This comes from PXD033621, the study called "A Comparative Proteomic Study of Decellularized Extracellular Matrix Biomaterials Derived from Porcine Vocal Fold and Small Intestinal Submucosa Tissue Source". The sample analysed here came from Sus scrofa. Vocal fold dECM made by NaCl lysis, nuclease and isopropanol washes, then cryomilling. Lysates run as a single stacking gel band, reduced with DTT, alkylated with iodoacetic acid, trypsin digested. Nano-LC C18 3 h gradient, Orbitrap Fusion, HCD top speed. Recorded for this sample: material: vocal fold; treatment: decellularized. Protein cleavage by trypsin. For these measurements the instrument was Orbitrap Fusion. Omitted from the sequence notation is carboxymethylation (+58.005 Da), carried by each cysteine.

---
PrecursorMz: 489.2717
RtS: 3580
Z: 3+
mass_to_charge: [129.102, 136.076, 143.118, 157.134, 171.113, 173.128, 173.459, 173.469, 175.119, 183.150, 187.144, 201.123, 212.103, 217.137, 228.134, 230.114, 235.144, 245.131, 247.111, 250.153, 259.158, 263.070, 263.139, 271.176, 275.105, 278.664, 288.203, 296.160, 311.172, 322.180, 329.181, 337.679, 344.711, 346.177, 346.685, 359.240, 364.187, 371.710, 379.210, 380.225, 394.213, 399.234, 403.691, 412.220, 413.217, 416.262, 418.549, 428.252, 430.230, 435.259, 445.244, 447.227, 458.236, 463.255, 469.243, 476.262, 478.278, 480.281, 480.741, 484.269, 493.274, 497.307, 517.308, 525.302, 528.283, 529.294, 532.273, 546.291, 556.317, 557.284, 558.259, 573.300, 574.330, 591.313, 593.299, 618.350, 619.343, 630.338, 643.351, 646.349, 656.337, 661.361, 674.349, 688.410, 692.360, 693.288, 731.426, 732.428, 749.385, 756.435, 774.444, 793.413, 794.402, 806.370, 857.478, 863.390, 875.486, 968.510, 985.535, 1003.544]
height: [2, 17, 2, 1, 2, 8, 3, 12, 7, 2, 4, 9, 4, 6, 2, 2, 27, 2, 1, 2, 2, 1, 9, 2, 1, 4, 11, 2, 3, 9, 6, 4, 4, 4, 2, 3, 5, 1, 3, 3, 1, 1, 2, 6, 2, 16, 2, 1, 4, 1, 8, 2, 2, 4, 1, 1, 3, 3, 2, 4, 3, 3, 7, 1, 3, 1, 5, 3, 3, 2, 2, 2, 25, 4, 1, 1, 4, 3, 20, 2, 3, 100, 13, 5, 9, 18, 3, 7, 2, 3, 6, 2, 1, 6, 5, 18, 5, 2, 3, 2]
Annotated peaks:
- y1, 175.119
- y2, 288.203
- y3, 359.240
- y4, 416.262
- y5, 517.308
- y5(2+), 259.158
- y6, 574.330
- y7, 661.361
- y8, 774.444
- y9, 875.486
- y10, 1003.544
- b2, 263.139
- b3, 364.187
- b4, 463.255
- b5, 591.313
- b6, 692.360
- y2-NH3, 271.176
- y4-NH3, 399.234
- y5-H2O(2+), 250.153
- y6-H2O, 556.317
- y6-H2O(2+), 278.664
- y7-H2O, 643.351
- y7-H2O(2+), 322.180
- y8-H2O, 756.435
- y8-NH3(2+), 379.210
- y9-H2O, 857.478
- y10-H2O, 985.535
- y10-H2O(2+), 493.274
- b2-H2O, 245.131
- b3-H2O, 346.177
- b4-H2O, 445.244
- b5-H2O, 573.300
- b6-H2O, 674.349
- a2, 235.144
- a4, 435.259
- VT-CO internal, 173.128
- VT internal, 201.123
- QT-H2O internal, 212.103
- VQ internal, 228.134
- QT internal, 230.114
- TVQ-H2O internal, 311.172
- TVQ internal, 329.181
- VTVQ internal, 428.252
- TVQT internal, 430.230
- Imm-Y, 136.076
Ranked matches: {"YVTVQTISGTGALR": "99%"}
PTMs: none
Precursor mass error: -0.3 ppm
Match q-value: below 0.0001
Stretches of unproven order: Y1-V2